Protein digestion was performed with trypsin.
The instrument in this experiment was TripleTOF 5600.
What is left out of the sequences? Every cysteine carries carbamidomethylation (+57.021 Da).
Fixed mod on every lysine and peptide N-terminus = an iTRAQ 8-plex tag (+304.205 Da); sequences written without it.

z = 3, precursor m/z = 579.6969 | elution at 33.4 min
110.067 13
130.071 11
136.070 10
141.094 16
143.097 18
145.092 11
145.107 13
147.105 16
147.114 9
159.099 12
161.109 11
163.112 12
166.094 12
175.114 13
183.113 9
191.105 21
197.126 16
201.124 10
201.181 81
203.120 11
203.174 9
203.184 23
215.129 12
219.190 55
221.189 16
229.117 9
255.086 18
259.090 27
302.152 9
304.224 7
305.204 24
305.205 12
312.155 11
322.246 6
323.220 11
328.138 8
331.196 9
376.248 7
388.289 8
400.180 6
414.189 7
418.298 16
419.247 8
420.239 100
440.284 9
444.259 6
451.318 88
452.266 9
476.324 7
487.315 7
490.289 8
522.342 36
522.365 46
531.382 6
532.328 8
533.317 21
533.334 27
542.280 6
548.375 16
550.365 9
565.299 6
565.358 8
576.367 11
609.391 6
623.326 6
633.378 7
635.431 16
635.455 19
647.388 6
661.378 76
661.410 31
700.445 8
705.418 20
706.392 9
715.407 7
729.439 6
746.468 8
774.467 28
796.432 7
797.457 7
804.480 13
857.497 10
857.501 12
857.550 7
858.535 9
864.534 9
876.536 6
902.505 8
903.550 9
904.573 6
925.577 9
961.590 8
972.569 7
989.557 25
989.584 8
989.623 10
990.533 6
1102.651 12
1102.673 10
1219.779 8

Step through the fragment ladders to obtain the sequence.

The precursor ion (m/z 579.6969, charge 3+) has a neutral mass of 1736.069 Da.

y series, C-terminal residue first, counted from water plus a proton (19.018):
y1 451.318: +432.300 = K(+304.21)
y2 522.365: +71.047 = A
y3 635.431: +113.066 = L/I
Delta (MH+ - last y): 1101.65 = a gap, not read here

b ladder, read from the N-terminal end, beginning with a proton (1.007):
b1 420.239: +419.232 = D with the terminal +304.21
b2 533.317: +113.078 = L/I
b3 661.378: +128.061 = Q
b4 774.467: +113.089 = L/I
b6 989.557: +215.090 = perhaps N + T, or Q + S (order unknown)
b7 1102.651: +113.094 = L/I
Final b -> MH+ less water: 616.41 = a gap, not read here

Partial sequence: DLQL<215.090>LLAK. L stands for leucine or isoleucine, which have the same mass.

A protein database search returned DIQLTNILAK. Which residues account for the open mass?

215.090 Da is TN, whose residues add up to 215.091.
Its calculated mass is 1736.066 Da, and the precursor gives 1736.069.

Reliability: 0.99
Peak annotations: 420.239 (b1) | 451.318 (y1) | 522.365 (y2) | 533.317 (b2) | 633.378 (a3) | 635.431 (y3) | 661.378 (b3) | 746.468 (a4) | 774.467 (b4) | 857.501 (b5-H2O) | 989.557 (b6) | 1102.651 (b7)